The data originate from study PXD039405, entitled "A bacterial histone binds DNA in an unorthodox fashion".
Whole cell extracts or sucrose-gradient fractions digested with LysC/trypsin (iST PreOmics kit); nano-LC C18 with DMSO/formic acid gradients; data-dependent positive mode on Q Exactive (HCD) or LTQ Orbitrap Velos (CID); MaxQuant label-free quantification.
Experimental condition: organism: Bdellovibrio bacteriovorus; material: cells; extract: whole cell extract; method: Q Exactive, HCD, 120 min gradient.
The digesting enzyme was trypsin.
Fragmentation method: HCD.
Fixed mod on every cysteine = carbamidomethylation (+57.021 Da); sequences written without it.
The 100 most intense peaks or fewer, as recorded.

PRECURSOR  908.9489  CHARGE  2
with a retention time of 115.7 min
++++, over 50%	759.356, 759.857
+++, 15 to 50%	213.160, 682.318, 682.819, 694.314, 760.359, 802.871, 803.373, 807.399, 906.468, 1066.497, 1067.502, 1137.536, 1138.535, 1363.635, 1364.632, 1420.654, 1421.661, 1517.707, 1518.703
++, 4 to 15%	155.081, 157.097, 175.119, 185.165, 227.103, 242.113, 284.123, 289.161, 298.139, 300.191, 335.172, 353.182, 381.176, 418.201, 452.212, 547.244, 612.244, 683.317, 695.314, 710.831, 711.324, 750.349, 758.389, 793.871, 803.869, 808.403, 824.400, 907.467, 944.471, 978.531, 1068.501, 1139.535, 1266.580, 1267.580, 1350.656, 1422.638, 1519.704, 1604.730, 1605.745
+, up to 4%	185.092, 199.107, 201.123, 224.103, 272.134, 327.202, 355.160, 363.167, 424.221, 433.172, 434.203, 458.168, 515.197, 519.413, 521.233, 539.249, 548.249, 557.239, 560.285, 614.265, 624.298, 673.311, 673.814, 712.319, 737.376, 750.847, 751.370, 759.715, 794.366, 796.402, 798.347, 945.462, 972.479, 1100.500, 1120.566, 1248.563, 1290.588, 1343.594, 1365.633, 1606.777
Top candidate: VLSPGPEACVLFEENR 0.99
Precursor error: +0.4 ppm; Explained intensity: 91%; Species: Bdellovibrio bacteriovorus
Assignments:
int(PG) 155.081
int(SP-28) 157.097
y1 175.119
int(SP) 185.092
a2 185.165
int(PE-28) 199.107
int(LS) 201.123
b2 213.160
int(SPG-18) 224.103
int(PE) 227.103
int(SPG) 242.113
y2-17 272.134
int(GPE) 284.123
y2 289.161
int(PEA) 298.139
b3 300.191
int(GPEA) 355.160
int(PGPE) 381.176
y3 418.201
int(PGPEA) 452.212
int(PEAC) 458.168
y4 547.244
y4 iso1 548.249
int(PEACV) 557.239
int(PGPEAC) 612.244
y11-18^2 673.311
y11-18^2 iso1 673.814
y11^2 682.318
y11^2 iso1 682.819
y11^2 iso2 683.317
y5 694.314
y5 iso1 695.314
y12^2 710.831
y13-18^2 750.349
y13-18^2 iso1 750.847
y13^2 759.356
y13^2 iso1 759.857
y13^2 iso2 760.359
y14-18^2 793.871
y14-18^2 iso1 794.366
y14^2 802.871
y14^2 iso1 803.373
y14^2 iso2 803.869
y6 807.399
y6 iso1 808.403
y7 906.468
y7 iso1 907.467
y8 1066.497
y8 iso1 1067.502
y8 iso2 1068.501
y9 1137.536
y9 iso1 1138.535
y9 iso2 1139.535
y10-18 1248.563
y10 1266.580
y10 iso1 1267.580
y11 1363.635
y11 iso1 1364.632
y11 iso2 1365.633
y12 1420.654
y12 iso1 1421.661
y13 1517.707
y13 iso1 1518.703
y13 iso2 1519.704
y14 1604.730
y14 iso1 1605.745